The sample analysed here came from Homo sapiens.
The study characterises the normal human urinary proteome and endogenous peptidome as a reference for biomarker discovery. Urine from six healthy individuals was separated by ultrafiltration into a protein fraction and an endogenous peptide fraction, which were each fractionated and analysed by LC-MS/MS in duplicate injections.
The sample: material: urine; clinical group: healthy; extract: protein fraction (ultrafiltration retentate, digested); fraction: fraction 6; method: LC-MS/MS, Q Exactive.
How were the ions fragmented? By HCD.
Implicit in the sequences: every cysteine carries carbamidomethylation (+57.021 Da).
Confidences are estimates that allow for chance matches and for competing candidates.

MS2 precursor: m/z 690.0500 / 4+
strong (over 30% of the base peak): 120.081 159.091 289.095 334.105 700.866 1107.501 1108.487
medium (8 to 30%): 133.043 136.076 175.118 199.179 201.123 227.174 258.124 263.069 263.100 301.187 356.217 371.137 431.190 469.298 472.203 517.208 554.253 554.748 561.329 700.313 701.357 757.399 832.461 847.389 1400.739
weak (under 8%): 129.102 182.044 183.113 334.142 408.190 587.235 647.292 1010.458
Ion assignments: 175.118 -> y1, 472.203 -> y3, 587.235 -> y4, 700.313 -> y5, 847.389 -> y6, 1010.458 -> y7, 1107.501 -> y8, 554.253 -> y8++, 647.292 -> y9++, 517.208 -> b4, 371.137 -> b3-H2O, 201.123 -> a2, 258.124 -> int. AW, 263.069 -> int. DM[+15.9949], 263.100 -> int. FD, 289.095 -> int. CQ, 334.105 -> int. DM[+15.9949]A, 408.190 -> int. PYF, 431.190 -> int. PAFD, 120.081 -> imm F, 133.043 -> imm C(cam), 136.076 -> imm Y, 159.091 -> imm W
Possible sequences:
#1 EVCQPAFDAIDM[+15.9949]AWPYFLDCHR, 90%
Modified residues: oxidation on M12
Chemical formula: C123H173N31O36S3
Species: Homo sapiens
Measured neutral mass: 2756.171 Da
Order not shown by the fragments: E1-Q4, P5-A13, C20-H21